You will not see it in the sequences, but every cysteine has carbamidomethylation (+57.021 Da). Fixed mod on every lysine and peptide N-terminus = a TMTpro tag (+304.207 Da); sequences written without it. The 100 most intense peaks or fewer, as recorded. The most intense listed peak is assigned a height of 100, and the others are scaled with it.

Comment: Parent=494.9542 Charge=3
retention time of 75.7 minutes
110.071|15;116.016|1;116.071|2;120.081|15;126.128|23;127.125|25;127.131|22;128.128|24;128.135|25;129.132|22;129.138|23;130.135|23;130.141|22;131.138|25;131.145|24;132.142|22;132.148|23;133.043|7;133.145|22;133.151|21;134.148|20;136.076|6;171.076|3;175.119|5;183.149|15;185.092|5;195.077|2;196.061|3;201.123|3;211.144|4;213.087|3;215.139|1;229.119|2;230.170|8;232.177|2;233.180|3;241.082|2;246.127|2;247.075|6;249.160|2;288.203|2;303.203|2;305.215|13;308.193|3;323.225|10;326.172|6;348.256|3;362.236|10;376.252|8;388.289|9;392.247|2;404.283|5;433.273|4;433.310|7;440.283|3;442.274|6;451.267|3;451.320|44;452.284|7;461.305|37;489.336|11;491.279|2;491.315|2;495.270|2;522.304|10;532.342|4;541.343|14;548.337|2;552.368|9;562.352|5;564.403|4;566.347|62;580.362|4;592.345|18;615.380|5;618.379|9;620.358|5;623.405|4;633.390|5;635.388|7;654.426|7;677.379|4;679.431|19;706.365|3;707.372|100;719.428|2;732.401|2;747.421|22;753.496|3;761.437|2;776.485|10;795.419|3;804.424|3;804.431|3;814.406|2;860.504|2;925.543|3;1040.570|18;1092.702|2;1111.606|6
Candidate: GVMDPLDK
Conf.: firm
Could also be: none
PTMs: only the fixed ones
Formula: C53[13C]14H113N11[15N]4O19S
Explained intensity: 69%
Bond coverage: 7 of 7
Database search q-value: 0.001
Labelled peaks: 451.32 is y(1) | 566.35 is y(2) | 679.43 is y(3) | 776.49 is y(4) | 362.24 is b(1) | 461.31 is b(2) | 592.35 is b(3) | 707.37 is b(4) | 804.42 is b(5) | 548.34 is y(2)-H2O | 433.31 is a(2) | 183.15 is int(PL-CO) | 185.09 is int(DP-CO) | 201.12 is int(LD-CO) | 211.14 is int(PL) | 213.09 is int(DP) | 229.12 is int(LD) | 247.08 is int(MD) | 326.17 is int(DPL) | 305.22 is cleaved tag | 126.13 is tag reporter | 127.13 is tag reporter | 127.13 is tag reporter | 128.13 is tag reporter | 128.14 is tag reporter | 129.13 is tag reporter | 129.14 is tag reporter | 130.14 is tag reporter | 130.14 is tag reporter | 131.14 is tag reporter | 131.15 is tag reporter | 132.14 is tag reporter | 132.15 is tag reporter | 133.15 is tag reporter | 133.15 is tag reporter | 134.15 is tag reporter

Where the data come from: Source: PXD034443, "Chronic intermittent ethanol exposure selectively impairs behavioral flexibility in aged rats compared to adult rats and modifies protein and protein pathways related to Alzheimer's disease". Sample from Rattus norvegicus. Sample details: material: hippocampus; time: young adult (8 weeks old at start); tmt mix: ethanol gavage and water gavage rats; fraction: 2. Protease used: trypsin. For these measurements the instrument was Q Exactive HF.